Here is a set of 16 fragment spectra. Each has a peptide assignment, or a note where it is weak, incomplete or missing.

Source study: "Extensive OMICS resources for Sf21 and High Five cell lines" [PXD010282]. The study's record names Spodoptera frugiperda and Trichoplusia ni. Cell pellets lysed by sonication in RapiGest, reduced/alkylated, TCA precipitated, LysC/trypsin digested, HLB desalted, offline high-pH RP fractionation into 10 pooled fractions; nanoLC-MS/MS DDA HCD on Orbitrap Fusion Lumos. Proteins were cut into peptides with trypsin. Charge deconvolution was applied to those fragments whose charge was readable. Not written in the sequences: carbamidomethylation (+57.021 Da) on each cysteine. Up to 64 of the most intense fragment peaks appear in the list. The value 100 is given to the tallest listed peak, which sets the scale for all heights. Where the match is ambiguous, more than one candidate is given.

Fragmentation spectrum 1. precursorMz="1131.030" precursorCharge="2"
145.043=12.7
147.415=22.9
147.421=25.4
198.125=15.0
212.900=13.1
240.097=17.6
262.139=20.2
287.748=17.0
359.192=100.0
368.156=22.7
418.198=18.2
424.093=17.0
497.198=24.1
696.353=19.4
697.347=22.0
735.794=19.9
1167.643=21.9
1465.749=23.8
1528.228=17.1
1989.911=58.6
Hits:
1. [-17.0265]-QQQEQGDPEAPQLDELIPDK [probable, 90%]
Mods: cyclisation to pyroglutamate on the N-terminus
Marked peaks:
- y2+, 262.139
- y3+, 359.192
- b2+, 240.097
- b3+, 368.156
- b4+, 497.198
- int. PQLDEL, 696.353

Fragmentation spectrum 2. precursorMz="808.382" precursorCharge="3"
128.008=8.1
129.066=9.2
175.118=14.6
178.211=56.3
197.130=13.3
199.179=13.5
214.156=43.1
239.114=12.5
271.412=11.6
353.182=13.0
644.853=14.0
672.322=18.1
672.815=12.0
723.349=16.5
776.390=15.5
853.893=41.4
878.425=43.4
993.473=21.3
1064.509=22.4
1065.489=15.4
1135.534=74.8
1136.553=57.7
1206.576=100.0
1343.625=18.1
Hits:
1. QIQM[+15.9949]TVFDTHAAADQDEFLAR [probable, 90%]
Mods: oxidation on M4; Protein: Protein diaphanous isoform X1 (LOC113502281, A0A7E5WFW2); Taxon: Trichoplusia ni
Marked peaks:
- y1+, 175.118
- y7+, 878.425
- y8+, 993.473
- y9+, 1064.509
- y10+, 1135.534
- y11+, 1206.576
- y12+, 1343.625
- y12++, 672.322
- y15++, 853.893
- b3-NH3+, 353.182
- a2+, 214.156
- int. TH, 239.114

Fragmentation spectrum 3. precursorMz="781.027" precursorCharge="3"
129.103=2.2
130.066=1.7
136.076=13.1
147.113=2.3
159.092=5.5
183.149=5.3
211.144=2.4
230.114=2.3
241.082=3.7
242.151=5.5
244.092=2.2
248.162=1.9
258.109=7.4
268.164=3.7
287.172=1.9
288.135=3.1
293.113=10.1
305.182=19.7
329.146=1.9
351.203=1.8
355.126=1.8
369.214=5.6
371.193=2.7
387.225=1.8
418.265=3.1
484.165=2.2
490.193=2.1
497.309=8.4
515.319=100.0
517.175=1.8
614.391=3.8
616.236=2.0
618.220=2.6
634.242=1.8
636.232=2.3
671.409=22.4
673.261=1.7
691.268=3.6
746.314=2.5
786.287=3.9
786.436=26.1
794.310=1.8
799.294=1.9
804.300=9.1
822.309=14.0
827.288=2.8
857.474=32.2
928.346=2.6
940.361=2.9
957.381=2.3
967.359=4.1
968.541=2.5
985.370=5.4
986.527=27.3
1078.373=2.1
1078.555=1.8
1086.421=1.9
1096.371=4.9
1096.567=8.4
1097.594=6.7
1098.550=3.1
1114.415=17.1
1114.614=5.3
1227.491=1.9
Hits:
1. WTSDGSGMYEIQEADGVPIGTK [confident, 98%]
Mods: none; Protein: Heat shock protein 75 kDa, mitochondrial (LOC113508241, A0A7E5X1F1); Taxon: Trichoplusia ni
Marked peaks:
- y1+, 147.113
- y2+, 248.162
- y3+, 305.182
- y4+, 418.265
- y5+, 515.319
- y6+, 614.391
- y7+, 671.409
- y8+, 786.436
- y9+, 857.474
- b2+, 288.135
- b4+, 490.193
- b6+, 634.242
- b7+, 691.268
- b8+, 822.309
- b9+, 985.370
- b10+, 1114.415
- b11+, 1227.491
- y1-H2O+, 129.103
- y3-H2O+, 287.172
- y5-H2O+, 497.309
- y11-H2O+, 1096.567
- b6-H2O+, 616.236
- b7-H2O+, 673.261
- b8-H2O+, 804.300
- b9-H2O+, 967.359
- a8+, 794.310
- a9+, 957.381
- a10+, 1086.421
- int. PI-CO, 183.149
- int. PI, 211.144
- int. QE-CO, 230.114
- int. IQ, 242.151
- int. ADG, 244.092
- int. QE, 258.109
- int. PIG, 268.164
- int. YE, 293.113
- int. QEA, 329.146
- int. PIGT, 369.214
- int. EIQ, 371.193
- imm Y, 136.076
- imm W, 159.092

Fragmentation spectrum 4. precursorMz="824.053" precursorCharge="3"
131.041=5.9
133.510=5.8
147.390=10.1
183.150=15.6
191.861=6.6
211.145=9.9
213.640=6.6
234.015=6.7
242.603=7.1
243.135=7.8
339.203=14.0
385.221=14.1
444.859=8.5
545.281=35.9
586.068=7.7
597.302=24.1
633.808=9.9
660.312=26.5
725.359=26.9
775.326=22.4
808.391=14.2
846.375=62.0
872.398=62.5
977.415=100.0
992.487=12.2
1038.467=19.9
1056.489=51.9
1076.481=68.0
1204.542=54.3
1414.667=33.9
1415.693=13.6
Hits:
1. RLDPDQM[+15.9949]PSPIQVMADDQQNR [confident, 99%]
Mods: oxidation on M7
Marked peaks:
- y4+, 545.281
- y5+, 660.312
- y6+, 775.326
- y7+, 846.375
- y8+, 977.415
- y9+, 1076.481
- y10+, 1204.542
- y12+, 1414.667
- b3+, 385.221
- b5+, 597.302
- b6+, 725.359
- b7+, 872.398
- b9+, 1056.489
- b11++, 633.808
- b9-CH4SO+, 992.487
- b9-H2O+, 1038.467
- int. PI-CO, 183.150
- int. PI, 211.145
- int. PIQ, 339.203

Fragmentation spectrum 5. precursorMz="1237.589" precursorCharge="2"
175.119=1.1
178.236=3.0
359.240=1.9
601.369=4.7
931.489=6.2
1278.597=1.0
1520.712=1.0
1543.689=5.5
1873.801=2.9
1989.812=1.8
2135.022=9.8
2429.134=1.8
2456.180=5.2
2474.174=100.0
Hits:
1. [-17.0265]-QLDSELERLETMDTNDLEAIR [probable, 90%]
Mods: cyclisation to pyroglutamate on the N-terminus; Protein: Thioredoxin domain-containing protein 9 (LOC113491665, A0A7E5V8D0); Taxon: Trichoplusia ni
Marked peaks:
- y1+, 175.119
- y3+, 359.240
- y5+, 601.369
- y8+, 931.489
- y11+, 1278.597
- y13+, 1520.712
- y18+, 2135.022
- b13+, 1543.689
- b16+, 1873.801
- p+, 2474.174

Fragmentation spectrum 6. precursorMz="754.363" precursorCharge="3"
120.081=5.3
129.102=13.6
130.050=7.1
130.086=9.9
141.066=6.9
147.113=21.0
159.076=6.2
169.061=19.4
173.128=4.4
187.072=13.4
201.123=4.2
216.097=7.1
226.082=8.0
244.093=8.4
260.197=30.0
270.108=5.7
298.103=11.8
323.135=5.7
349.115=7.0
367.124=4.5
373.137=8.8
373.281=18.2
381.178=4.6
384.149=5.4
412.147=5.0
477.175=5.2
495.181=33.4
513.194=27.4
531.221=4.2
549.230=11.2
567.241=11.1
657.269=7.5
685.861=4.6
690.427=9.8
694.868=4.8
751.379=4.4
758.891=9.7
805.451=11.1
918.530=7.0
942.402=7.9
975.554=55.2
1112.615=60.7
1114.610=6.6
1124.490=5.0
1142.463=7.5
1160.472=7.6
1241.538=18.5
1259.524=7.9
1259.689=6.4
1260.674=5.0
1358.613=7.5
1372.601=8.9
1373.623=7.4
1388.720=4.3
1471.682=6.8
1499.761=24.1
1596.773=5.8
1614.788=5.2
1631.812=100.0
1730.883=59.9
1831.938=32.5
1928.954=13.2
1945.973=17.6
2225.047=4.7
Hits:
1. EGENTVDQEFHGLDMSVLLK [confident, 99%]
Mods: none; Protein: Vacuolar protein-sorting-associated protein 25 (LOC113501516, A0A7E5WCQ0); Taxon: Trichoplusia ni
Marked peaks:
- y1+, 147.113
- y2+, 260.197
- y3+, 373.281
- y6+, 690.427
- y7+, 805.451
- y8+, 918.530
- y9+, 975.554
- y10+, 1112.615
- y11+, 1259.689
- y12+, 1388.720
- y12++, 694.868
- y13++, 758.891
- y14+, 1631.812
- y15+, 1730.883
- y16+, 1831.938
- y17+, 1945.973
- b2+, 187.072
- y1-H2O+, 129.102
- y1-NH3+, 130.086
- y12-H2O++, 685.861
- y13-NH3+, 1499.761
- y14-NH3+, 1614.788
- y17-NH3+, 1928.954
- b2-H2O+, 169.061
- b3-H2O+, 298.103
- b4-H2O+, 412.147
- b5-H2O+, 513.194
- a2+, 159.076
- int. TV-CO, 173.128
- int. TV, 201.123
- int. NT, 216.097
- int. EN-H2O, 226.082
- int. EN, 244.093
- int. DQE, 373.137
- imm F, 120.081

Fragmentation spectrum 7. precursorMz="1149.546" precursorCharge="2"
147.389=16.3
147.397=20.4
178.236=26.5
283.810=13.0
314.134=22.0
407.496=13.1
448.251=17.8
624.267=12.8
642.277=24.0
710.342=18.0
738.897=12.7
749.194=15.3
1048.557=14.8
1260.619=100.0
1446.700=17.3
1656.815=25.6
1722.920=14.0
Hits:
1. VGGDPTDPLGEPDGTTINNPGFK [possible, 60%]
Marked peaks:
- y4+, 448.251
- y10+, 1048.557
- y12+, 1260.619
- y14+, 1446.700
- y16+, 1656.815
- b7+, 642.277
- b7-H2O+, 624.267
- int. DPT, 314.134

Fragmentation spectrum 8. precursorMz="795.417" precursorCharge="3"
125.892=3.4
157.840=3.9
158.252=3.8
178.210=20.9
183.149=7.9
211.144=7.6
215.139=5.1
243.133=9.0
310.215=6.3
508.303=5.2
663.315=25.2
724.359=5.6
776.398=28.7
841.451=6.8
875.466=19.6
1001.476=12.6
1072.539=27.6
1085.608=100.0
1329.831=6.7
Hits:
1. ELQQTAAVTEEVPIVIGGECIK [probable, 90%]
Mods: only the fixed ones; Protein: Multifunctional fusion protein (LOC113493698, A0A7E5VGP8); Taxon: Trichoplusia ni
Marked peaks:
- y6+, 663.315
- y7+, 776.398
- y8+, 875.466
- y10+, 1085.608
- b2+, 243.133
- b8+, 841.451
- b7-H2O+, 724.359
- a2+, 215.139
- int. PI-CO, 183.149
- int. PI, 211.144
- int. VPI, 310.215

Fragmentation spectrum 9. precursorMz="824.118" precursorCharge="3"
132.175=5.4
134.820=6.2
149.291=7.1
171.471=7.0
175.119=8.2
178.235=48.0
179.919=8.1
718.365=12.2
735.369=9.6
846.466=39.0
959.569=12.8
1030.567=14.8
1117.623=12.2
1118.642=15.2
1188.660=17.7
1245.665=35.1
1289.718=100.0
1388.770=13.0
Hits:
1. QEHVLQPLHVTASALGLATETVR [probable, 90%]
Mods: none; Protein: T-complex protein 1 subunit delta (LOC113497142, A0A7E5VVN0); Taxon: Trichoplusia ni
Marked peaks:
- y1+, 175.119
- y8+, 846.466
- y9+, 959.569
- y11+, 1117.623
- y12+, 1188.660
- y13+, 1289.718
- y14+, 1388.770
- b6+, 735.369
- b6-NH3+, 718.365

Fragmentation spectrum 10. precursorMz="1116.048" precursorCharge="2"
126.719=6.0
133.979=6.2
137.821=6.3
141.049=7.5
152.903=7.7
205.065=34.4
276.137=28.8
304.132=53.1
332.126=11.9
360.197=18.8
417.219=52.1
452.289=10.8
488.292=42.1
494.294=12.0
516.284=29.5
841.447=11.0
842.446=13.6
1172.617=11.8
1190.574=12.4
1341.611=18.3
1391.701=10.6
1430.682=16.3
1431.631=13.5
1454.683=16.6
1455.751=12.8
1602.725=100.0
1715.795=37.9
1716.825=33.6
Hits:
1. LVM[+15.9949]GVIGDSGDTTQFAEYIAK [probable, 90%]
Mods: oxidation on M3; Protein: Proteasome subunit beta (LOC113495660, A0A7E5VPQ2); Taxon: Trichoplusia ni
Marked peaks:
- y4+, 494.294
- y7+, 841.447
- y13+, 1430.682
- y15+, 1602.725
- y16+, 1715.795
- b3+, 360.197
- b4+, 417.219
- b5+, 516.284
- b5-CH4SO+, 452.289
- a5+, 488.292
- int. M[+15.9949]G, 205.065
- int. QF, 276.137
- int. VM[+15.9949]G, 304.132

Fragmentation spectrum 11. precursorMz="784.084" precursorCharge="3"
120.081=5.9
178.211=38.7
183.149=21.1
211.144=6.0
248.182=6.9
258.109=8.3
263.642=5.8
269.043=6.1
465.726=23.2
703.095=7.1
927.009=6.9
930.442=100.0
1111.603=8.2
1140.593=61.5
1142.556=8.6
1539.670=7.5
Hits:
1. LGVTIQELQEVPLPAEEELDK [possible, 60%]
Marked peaks:
- y8+, 930.442
- y8++, 465.726
- y10+, 1140.593
- b10+, 1111.603
- int. PL-CO, 183.149
- int. PL, 211.144
- int. QE, 258.109

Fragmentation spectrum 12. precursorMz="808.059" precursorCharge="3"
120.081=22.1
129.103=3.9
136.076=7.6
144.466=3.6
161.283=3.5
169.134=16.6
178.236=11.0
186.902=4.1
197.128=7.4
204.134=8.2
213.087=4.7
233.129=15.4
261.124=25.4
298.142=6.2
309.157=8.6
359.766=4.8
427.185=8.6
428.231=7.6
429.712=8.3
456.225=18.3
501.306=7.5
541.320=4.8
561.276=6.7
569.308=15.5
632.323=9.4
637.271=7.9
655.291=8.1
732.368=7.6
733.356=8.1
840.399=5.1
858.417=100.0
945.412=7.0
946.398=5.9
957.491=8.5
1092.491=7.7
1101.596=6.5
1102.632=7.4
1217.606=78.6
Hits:
1. YTSPGMPPNFLPYVPEAELDGK [probable, 90%]
Mods: none; Protein: Asparagine synthetase [glutamine-hydrolyzing] (LOC113495260, A0A7E5VN03); Taxon: Trichoplusia ni
Marked peaks:
- y2+, 204.134
- y6+, 632.323
- y8+, 858.417
- y8++, 429.712
- y9+, 957.491
- y11+, 1217.606
- b6+, 637.271
- b9+, 945.412
- b10+, 1092.491
- y1-H2O+, 129.103
- y8-H2O+, 840.399
- int. VP-CO, 169.134
- int. VP, 197.128
- int. PY-CO, 233.129
- int. PY, 261.124
- int. PEA, 298.142
- int. PPN, 309.157
- int. PPNF, 456.225
- int. PPNFL, 569.308
- int. PEAELD, 655.291
- int. PNFLPY, 732.368
- imm F, 120.081
- imm Y, 136.076

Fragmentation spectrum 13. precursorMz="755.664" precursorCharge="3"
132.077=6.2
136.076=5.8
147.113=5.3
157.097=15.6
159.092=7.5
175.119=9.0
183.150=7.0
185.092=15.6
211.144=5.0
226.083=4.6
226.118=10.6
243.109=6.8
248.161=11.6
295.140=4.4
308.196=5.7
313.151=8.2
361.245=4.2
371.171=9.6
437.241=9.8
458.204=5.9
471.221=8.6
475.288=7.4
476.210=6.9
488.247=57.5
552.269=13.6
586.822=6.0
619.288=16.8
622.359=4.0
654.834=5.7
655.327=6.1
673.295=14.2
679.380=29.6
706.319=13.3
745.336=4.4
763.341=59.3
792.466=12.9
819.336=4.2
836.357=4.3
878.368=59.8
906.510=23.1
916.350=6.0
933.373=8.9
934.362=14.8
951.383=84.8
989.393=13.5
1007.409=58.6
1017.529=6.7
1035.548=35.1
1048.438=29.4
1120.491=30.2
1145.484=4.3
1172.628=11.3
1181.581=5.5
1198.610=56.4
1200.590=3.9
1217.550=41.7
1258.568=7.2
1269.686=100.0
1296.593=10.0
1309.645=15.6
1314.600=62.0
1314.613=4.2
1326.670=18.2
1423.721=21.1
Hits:
1. SPWSNTYDPPLEDGSMPSER [confident, 99%]
Mods: none
Marked peaks:
- y1+, 175.119
- y4+, 488.247
- y5+, 619.288
- y6+, 706.319
- y7+, 763.341
- y8+, 878.368
- y9+, 1007.409
- y10+, 1120.491
- y11+, 1217.550
- y12+, 1314.600
- b2+, 185.092
- b3+, 371.171
- b4+, 458.204
- b6+, 673.295
- b7+, 836.357
- b8+, 951.383
- b9+, 1048.438
- b10+, 1145.484
- b11+, 1258.568
- y4-NH3+, 471.221
- y7-H2O+, 745.336
- y9-H2O+, 989.393
- y12-H2O+, 1296.593
- b7-NH3+, 819.336
- b8-H2O+, 933.373
- b8-NH3+, 934.362
- a2+, 157.097
- int. PL-CO, 183.150
- int. PL, 211.144
- int. PPL, 308.196
- int. PPLE, 437.241
- int. PPLED, 552.269
- imm Y, 136.076
- imm W, 159.092

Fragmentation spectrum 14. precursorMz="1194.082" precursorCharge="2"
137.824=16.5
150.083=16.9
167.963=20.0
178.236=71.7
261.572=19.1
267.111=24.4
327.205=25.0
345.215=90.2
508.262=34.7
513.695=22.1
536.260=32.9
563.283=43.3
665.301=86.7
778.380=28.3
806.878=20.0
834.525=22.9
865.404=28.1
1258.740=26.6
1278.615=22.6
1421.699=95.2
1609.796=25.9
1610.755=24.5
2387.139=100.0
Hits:
1. GNNLHEISTPAGEEYLVSMPTK [probable, 90%]
Mods: none; Protein: Probable RNA-binding protein EIF1AD (LOC113491798, A0A7E5V917); Taxon: Trichoplusia ni
Marked peaks:
- y3+, 345.215
- y5+, 563.283
- y13+, 1421.699
- y15+, 1609.796
- b5+, 536.260
- b6+, 665.301
- b7+, 778.380
- b8+, 865.404
- b15++, 806.878
- y3-H2O+, 327.205
- a5+, 508.262
- int. HE, 267.111

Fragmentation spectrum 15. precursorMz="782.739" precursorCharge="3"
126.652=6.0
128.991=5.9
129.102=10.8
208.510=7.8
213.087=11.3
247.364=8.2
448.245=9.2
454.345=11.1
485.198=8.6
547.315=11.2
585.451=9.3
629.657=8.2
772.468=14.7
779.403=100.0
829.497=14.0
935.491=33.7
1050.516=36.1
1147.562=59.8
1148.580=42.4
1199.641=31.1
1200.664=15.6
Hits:
1. KLVINFGPSQDPDGVTMVDSVK [probable, 90%]
Mods: none; Protein: Protein purity of essence (LOC113494523, A0A7E5VK81); Taxon: Trichoplusia ni
Marked peaks:
- y4+, 448.245
- y5+, 547.315
- y7+, 779.403
- y9+, 935.491
- y10+, 1050.516
- y11+, 1147.562
- b4+, 454.345
- b7+, 772.468
- b11+, 1199.641
- y1-H2O+, 129.102
- int. DP, 213.087

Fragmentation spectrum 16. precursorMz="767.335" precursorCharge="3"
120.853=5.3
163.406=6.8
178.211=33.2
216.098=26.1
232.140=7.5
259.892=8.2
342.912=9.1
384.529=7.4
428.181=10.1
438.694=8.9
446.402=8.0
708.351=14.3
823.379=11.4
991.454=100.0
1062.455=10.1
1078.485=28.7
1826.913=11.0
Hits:
1. SQPTNDSM[+15.9949]LTMSPADANYQGR [possible, 50%]
2. SQPTNDSMLTM[+15.9949]SPADANYQGR [possible, 40%]
Protein: Nuclear pore complex protein Nup154 (LOC113504413, A0A7E5WNZ7); Taxon: Trichoplusia ni
Marked peaks (first sequence):
- y2+, 232.140
- y6+, 708.351
- y7+, 823.379
- y9+, 991.454
- y10+, 1078.485
- b2+, 216.098
- y8-H2O++, 438.694
- int. PTND, 428.181